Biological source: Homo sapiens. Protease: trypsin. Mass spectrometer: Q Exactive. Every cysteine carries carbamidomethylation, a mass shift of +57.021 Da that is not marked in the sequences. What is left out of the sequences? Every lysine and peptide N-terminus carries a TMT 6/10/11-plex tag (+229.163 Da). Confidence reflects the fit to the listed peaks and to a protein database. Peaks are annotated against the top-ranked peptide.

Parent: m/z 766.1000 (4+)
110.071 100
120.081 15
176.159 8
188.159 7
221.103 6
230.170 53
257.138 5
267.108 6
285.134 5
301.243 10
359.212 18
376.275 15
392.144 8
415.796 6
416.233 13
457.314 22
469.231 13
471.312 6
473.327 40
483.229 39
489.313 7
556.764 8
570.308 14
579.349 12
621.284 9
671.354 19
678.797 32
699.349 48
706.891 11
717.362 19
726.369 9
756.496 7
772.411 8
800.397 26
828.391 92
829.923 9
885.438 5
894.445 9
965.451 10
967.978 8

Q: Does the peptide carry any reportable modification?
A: Yes. Reportable: phosphorylation on S13 and oxidation on M17.

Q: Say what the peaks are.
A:
y1: 376.275
y2: 473.327
y3^2: 415.796
y4^2: 489.313
b1: 359.212
b2: 416.233
b4: 570.308
b5: 699.349
b6: 828.391
b7: 965.451
b7^2: 483.229
b8^2: 556.764
b9^2: 621.284
b10^2: 678.797
y4-CH4SO^2: 457.314
a5: 671.354
a6: 800.397
HF-CO internal: 257.138
EH internal: 267.108
HF internal: 285.134
FED internal: 392.144
H immonium: 110.071
F immonium: 120.081
cleaved tag: 230.170

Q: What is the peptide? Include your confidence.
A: EGPGEEHFEDMAS[Phospho]DEDM[Oxidation]KPK (fairly confident) or EGPGEEHFEDM[Oxidation]AS[Phospho]DEDMKPK (doubtful)
Positional isomers that this scan does not fully resolve.

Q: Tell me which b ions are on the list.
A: b1, b2, b4, b5, b6, b7, b8, b9 and b10.

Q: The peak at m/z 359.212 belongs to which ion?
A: At m/z 359.212: b1, corresponding to the first residue (E), charge 1+.

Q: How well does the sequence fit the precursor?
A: The m/z calculates to 766.0998, so the error is +0.2 ppm.